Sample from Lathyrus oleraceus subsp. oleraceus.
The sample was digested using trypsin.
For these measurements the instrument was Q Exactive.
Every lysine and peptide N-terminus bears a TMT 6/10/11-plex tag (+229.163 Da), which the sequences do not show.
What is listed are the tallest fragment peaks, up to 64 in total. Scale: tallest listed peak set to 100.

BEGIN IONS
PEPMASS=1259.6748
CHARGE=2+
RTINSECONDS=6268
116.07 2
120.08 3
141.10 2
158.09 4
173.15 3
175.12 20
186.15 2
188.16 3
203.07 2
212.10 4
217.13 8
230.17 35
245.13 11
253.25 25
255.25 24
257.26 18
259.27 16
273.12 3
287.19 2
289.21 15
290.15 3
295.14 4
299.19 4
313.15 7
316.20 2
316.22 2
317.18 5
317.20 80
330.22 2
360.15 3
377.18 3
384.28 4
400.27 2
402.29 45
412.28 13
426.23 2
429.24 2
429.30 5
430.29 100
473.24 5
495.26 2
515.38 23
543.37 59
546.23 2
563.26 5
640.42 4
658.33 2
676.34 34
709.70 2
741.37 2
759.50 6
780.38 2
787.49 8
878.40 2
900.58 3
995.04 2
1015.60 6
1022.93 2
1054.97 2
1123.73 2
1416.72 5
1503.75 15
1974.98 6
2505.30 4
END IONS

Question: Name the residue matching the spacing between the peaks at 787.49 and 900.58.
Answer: The step is 113.09; leucine or isoleucine (L/I) has residue mass 113.08 and matches it.

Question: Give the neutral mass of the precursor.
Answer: 2517.335 Da, from (m/z − 1.00728) × 2.

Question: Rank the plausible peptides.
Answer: {"SLLPFIDSPNTLLSDLWSDR": "very high"}

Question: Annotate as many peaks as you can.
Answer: 120.08 = immonium F, 158.09 = y1-NH3, 175.12 = y1, 203.07 = DS internal, 212.10 = PN internal, 217.13 = PF-CO internal, 230.17 = intact tag, 245.13 = PF internal, 273.12 = y2-NH3, 289.21 = a1, 290.15 = y2, 295.14 = PNT-H2O internal, 313.15 = PNT internal, 317.20 = b1, 360.15 = y3-NH3, 377.18 = y3, 402.29 = a2, 412.28 = b2-H2O, 426.23 = PNTL internal, 429.24 = LLSD internal, 430.29 = b2, 473.24 = PFID internal, 515.38 = a3, 543.37 = b3, 546.23 = y4-NH3, 563.26 = y4, 640.42 = b4, 658.33 = y5-H2O, 676.34 = y5, 759.50 = a5, 787.49 = b5, 878.40 = y7, 900.58 = b6, 1015.60 = b7, 1416.72 = y12, 1503.75 = y13

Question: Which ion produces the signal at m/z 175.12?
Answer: Assignment for m/z 175.12: y1, i.e. the last residue (R), charge 1+.

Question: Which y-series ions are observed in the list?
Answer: y1, y2, y3, y4, y5, y7, y12 and y13.

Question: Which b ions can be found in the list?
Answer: b1, b2, b3, b4, b5, b6 and b7.

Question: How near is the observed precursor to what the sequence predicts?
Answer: m/z calculated: 1259.6732. Resulting error: +1.3 ppm.